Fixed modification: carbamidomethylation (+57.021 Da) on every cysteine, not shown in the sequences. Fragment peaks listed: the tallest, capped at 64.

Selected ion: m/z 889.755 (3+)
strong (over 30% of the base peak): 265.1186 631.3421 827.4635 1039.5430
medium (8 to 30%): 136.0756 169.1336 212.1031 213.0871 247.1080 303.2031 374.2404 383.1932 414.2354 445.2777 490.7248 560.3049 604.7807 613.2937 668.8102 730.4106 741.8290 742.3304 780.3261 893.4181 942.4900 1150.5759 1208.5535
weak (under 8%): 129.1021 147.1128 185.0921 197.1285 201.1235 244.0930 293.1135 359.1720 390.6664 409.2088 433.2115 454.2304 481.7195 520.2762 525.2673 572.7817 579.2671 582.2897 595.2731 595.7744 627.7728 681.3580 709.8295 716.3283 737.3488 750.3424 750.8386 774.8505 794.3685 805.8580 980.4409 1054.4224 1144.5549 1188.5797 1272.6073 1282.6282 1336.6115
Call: EYPNFHM[Oxidation]HLSLDQPDPVADAAGVK
Estimated confidence: confident
Alternatives: nothing close
Formula: C118H175N31O38S
Intensity explained: 76%
Backbone bonds with an ion: 13 of 23
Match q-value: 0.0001
Protein's organism: Prevotella intermedia
Precursor neutral mass: 2666.243 Da
Peaks accounted for:
129.1021  y1-H2O
136.0756  immonium Y
147.1128  y1
169.1336  PV-CO internal
185.0921  PD-CO internal
197.1285  PV internal
201.1235  LS internal
212.1031  PN internal
213.0871  PD internal
244.0930  DQ internal
265.1186  a2
293.1135  b2
303.2031  y3
359.1720  PNF internal
374.2404  y4
383.1932  DPVA internal
409.2088  PDPV internal
414.2354  y9++
445.2777  y5
454.2304  LDQP internal
520.2762  y11++
525.2673  PVADAA internal
560.3049  y6
595.2731  PDPVAD internal
627.7728  b10-H2O++
631.3421  y7
730.4106  y8
741.8290  b12-H2O++
742.3304  b12-H2O++ isotope
750.8386  b12++
780.3261  PNFHM[Oxidation]H internal
805.8580  b13-H2O++
827.4635  y9
942.4900  y10
1039.5430  y11
1054.4224  b8-H2O
1150.5759  y12-NH3
1208.5535  b10-CH4SO
1282.6282  y13

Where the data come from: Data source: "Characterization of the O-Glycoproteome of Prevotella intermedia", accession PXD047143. Source organism: Prevotella intermedia ATCC 25611 = DSM 20706. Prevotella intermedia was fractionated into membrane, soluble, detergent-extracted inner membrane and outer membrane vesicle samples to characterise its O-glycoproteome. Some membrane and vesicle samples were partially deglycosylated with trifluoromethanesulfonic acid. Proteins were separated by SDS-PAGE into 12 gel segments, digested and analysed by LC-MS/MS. The digest was prepared with trypsin. These spectra were measured on Orbitrap Fusion Lumos.